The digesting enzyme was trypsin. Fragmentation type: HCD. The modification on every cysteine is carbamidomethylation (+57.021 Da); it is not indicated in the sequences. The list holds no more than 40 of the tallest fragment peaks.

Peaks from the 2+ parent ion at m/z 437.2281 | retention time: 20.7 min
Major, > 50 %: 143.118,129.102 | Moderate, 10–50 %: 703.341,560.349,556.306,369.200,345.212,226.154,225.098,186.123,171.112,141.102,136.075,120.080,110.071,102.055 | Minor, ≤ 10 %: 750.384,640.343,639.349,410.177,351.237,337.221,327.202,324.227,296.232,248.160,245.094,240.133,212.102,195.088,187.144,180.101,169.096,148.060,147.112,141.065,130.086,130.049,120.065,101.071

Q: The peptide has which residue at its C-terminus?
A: T, threonine.

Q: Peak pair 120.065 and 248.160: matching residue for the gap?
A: The observed gap, 128.095, agrees with the residue mass of lysine (K), 128.095.

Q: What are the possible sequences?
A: GLM(ox)PNPKT [99%]

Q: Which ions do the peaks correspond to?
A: y1-H2O = 102.06, y1 = 120.07, a2 = 143.12, b2 = 171.11, y2 = 248.16, y3-H2O = 327.20, y3 = 345.21, y5 = 556.31, y6 = 703.34

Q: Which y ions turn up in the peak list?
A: y1, y2, y3, y5 and y6.

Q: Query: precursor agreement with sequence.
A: The m/z calculates to 437.2286, so the error is -1.1 ppm.